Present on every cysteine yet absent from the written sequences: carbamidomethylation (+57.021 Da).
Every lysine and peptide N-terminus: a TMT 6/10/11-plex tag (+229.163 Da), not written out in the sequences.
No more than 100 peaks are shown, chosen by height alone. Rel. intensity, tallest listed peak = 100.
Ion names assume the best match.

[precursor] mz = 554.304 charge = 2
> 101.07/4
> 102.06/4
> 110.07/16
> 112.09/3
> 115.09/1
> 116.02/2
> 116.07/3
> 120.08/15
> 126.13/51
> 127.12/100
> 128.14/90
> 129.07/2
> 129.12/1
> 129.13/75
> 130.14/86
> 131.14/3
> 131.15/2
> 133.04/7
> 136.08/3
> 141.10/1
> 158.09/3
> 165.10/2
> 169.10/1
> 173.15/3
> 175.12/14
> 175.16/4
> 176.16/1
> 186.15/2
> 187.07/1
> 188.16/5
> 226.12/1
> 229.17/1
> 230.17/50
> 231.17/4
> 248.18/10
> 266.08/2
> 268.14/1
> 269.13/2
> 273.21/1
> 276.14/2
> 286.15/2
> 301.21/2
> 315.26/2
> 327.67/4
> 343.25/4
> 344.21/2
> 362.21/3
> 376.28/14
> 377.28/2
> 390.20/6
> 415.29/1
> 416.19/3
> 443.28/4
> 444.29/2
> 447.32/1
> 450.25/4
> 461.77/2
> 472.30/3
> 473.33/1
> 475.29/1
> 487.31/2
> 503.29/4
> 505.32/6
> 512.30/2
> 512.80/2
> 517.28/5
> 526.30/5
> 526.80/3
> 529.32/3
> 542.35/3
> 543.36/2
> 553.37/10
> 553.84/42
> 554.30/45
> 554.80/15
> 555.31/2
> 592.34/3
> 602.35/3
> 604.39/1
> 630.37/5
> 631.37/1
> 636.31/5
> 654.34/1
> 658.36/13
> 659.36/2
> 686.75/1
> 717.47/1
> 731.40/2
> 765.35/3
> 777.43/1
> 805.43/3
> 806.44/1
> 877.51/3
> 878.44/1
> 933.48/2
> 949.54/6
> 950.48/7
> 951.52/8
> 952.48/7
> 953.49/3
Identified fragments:
| m/z | ion |
|---|---|
| 175.12 | y1 |
| 450.25 | y3 |
| 636.31 | y5 |
| 765.35 | y6 |
| 343.25 | b1 |
| 472.30 | b2 |
| 529.32 | b3 |
| 658.36 | b4 |
| 805.43 | b5 |
| 158.09 | y1-NH3 |
| 286.15 | y2-NH3 |
| 315.26 | a1 |
| 630.37 | a4 |
| 777.43 | a5 |
| 101.07 | immonium Q |
| 102.06 | immonium E |
| 112.09 | immonium R-NH3 |
| 120.08 | immonium F |
| 230.17 | whole tag |
| 126.13 | reporter ion |
| 127.12 | reporter ion |
| 128.14 | reporter ion |
| 129.13 | reporter ion |
| 130.14 | reporter ion |
| 131.14 | reporter ion |
| 131.15 | reporter ion |
| 231.17 | whole tag isotope |
| 631.37 | a4 isotope |
| 659.36 | b4 isotope |
| 806.44 | b5 isotope |
Hits:
- LEGEFQR: 98%
Formula: C46[13C]4H79N12[15N]O15 | Theoretical neutral mass: 1106.5923 Da | Bonds covered: 6 of 6 | From protein: Extracellular matrix protein 1 (ECM1, A0ABI7ZTE5) | Protein positions: 329-335 | Protein's organism: Felis catus | Residues the ladder does not order: none

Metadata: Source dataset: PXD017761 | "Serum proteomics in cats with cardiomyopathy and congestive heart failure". Sample: Felis catus. The sample: material: serum. Enzymatic digestion was performed using trypsin. The mass spectrometer used for acquisition was Q Exactive.